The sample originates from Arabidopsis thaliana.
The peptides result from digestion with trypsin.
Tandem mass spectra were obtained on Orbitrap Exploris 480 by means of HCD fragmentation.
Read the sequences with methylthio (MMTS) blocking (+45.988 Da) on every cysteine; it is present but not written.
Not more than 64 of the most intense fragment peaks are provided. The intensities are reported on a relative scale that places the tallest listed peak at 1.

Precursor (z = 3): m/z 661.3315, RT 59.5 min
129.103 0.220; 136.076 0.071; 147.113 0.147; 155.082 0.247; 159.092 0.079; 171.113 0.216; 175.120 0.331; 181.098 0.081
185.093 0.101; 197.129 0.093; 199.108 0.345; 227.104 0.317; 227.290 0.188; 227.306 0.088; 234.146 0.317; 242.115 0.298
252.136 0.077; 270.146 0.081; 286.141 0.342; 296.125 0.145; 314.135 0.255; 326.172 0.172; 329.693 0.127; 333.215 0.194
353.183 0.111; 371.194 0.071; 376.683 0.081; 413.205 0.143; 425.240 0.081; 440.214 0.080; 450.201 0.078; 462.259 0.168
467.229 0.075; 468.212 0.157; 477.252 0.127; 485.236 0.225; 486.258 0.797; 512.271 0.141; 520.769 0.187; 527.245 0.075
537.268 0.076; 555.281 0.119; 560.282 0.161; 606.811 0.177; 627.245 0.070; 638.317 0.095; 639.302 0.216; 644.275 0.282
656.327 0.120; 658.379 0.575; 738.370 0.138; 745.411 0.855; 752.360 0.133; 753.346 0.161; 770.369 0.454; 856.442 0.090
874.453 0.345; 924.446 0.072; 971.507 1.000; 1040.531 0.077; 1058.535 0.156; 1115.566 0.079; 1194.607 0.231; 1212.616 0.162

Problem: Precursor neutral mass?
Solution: 1980.973 Da, calculated as (m/z − 1.00728) × 3.

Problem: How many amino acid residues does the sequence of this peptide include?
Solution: 20 amino acid residues.

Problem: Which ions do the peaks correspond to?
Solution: y(1) +K at 147.11, y(2) +S at 234.15, y(3) +V at 333.22, y(4) +E at 462.26, y(6) +PV at 658.38, y(6) 2+ at 329.69, y(7) +S at 745.41, y(8) +E at 874.45, y(9) +P at 971.51, y(9) 2+ at 486.26, y(10) +S at 1058.54, y(11) +G at 1115.57, y(12) +P at 1212.62, y(12) 2+ at 606.81, b(2) +LG at 171.11, b(3) +D at 286.14, b(6) +PTA at 555.28, b(7) +T at 656.33, b(8) +N at 770.37, b(10) +PG at 924.45, y(1)-H2O at 129.10, y(8)-H2O at 856.44, y(9)-H2O 2+ at 477.25, y(10)-H2O at 1040.53, y(10)-H2O 2+ at 520.77, y(12)-H2O at 1194.61, b(6)-H2O at 537.27, b(7)-H2O at 638.32, b(8)-H2O at 752.36, b(8)-NH3 at 753.35, internal-PG at 155.08, internal-PT-H2O at 181.10, internal-SP at 185.09, internal-PV at 197.13, internal-PT at 199.11, internal-PE at 227.10, internal-PGS at 242.12, internal-PTA-H2O at 252.14, internal-PTA at 270.15, internal-DPT-H2O at 296.13, internal-DPT at 314.14, internal-PVE at 326.17, internal-PTAT at 371.19, internal-ESPV at 413.21, internal-PVEV at 425.24, internal-PGSPE at 468.21, internal-PTATN at 485.24, internal-PVEVS at 512.27, internal-PESPVE at 639.30

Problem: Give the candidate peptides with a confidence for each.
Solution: LGDPTATNPGSPESPVEVSK
Match probability: 99%

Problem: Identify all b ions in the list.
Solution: b2, b3, b6, b7, b8 and b10.

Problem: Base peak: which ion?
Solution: At m/z 971.507: y(9), corresponding to the last 9 residues (PESPVEVSK), charge 1+.